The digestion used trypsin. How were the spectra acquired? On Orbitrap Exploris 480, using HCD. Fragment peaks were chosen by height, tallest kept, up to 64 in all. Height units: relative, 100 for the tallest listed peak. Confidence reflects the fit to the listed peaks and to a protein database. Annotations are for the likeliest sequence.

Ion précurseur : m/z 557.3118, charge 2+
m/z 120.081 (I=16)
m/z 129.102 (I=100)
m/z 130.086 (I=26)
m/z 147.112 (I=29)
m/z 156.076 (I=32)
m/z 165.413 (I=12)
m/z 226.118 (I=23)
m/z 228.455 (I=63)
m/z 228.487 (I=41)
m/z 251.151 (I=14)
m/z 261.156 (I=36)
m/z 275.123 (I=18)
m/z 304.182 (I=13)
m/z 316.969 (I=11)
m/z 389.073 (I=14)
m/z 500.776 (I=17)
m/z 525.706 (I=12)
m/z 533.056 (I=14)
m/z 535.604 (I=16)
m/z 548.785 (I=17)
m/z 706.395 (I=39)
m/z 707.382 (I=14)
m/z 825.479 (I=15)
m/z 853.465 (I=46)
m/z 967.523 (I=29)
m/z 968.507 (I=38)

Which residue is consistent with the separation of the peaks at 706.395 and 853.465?
Between the peaks lies a gap of 147.070, matching phenylalanine (F), for which the residue mass is 147.068.

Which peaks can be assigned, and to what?
y1 = 147.11, y2 = 261.16, y6 = 707.38, y8(2+) = 500.78, b2 = 251.15, b6 = 706.40, b7 = 853.47, b8 = 967.52, y1-H2O = 129.10, y1-NH3 = 130.09, a7 = 825.48, immonium F = 120.08

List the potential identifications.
{"IHREVAFNK": "99%"}